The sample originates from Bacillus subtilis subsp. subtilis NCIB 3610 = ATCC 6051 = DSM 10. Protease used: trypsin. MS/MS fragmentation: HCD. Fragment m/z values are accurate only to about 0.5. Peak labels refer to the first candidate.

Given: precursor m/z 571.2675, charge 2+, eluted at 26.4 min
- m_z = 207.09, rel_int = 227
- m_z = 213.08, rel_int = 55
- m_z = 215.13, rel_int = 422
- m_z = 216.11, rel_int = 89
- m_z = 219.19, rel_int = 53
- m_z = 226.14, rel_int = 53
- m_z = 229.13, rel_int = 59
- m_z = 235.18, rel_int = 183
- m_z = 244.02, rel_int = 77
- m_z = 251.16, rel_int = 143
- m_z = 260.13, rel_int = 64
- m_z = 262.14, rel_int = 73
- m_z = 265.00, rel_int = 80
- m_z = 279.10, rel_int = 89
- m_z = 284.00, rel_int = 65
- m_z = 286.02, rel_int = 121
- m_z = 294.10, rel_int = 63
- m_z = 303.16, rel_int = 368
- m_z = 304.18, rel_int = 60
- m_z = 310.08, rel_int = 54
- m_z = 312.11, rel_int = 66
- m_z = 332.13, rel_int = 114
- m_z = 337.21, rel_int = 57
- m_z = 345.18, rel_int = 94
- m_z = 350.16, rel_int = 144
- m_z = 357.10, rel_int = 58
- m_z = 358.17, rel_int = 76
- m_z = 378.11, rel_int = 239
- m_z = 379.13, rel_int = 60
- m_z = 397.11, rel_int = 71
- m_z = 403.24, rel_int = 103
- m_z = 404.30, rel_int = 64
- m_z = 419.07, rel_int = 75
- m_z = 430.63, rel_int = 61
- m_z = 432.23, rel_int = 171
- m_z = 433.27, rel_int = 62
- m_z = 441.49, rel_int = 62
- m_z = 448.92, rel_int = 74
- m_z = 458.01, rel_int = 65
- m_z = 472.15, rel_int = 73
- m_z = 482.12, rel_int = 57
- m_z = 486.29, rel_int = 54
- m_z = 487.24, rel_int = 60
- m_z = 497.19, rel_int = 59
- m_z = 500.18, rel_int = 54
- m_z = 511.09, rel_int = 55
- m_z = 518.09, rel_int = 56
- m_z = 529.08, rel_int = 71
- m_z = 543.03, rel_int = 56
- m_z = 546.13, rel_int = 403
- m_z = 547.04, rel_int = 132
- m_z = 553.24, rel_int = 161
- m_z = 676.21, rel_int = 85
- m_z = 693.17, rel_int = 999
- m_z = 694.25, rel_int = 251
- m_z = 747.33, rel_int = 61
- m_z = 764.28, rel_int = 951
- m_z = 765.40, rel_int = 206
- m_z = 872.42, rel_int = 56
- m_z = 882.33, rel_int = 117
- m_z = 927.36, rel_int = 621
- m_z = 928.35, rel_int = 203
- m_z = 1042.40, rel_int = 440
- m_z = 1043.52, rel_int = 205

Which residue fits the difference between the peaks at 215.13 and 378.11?
That is a gap of 162.98, so it matches tyrosine (Y) (residue mass 163.06).

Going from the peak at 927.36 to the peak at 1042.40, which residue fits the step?
Delta = 115.04; match: aspartate (D) (residue mass 115.03).

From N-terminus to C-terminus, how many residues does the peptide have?
Length: 9 residues.

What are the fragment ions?
215.13  b2+
286.02  y2-NH3+
303.16  y2+
350.16  a3+
378.11  b3+
379.13  b3+ isotope
432.23  y3+
433.27  y3+ isotope
529.08  y4-NH3+
546.13  y4+
547.04  y4+ isotope
676.21  y5-NH3+
693.17  y5+
694.25  y5+ isotope
747.33  y6-NH3+
764.28  y6+
765.40  y6+ isotope
927.36  y7+
928.35  y7+ isotope
1042.40  y8+
1043.52  y8+ isotope

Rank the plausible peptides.
1) VDYAFNEQR - confident

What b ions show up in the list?
b2 and b3.

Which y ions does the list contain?
y2, y3, y4, y5, y6, y7 and y8.

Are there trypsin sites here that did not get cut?
No site was missed.

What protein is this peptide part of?
Protein-arginine kinase (mcsB, P37570), residues 153 to 161.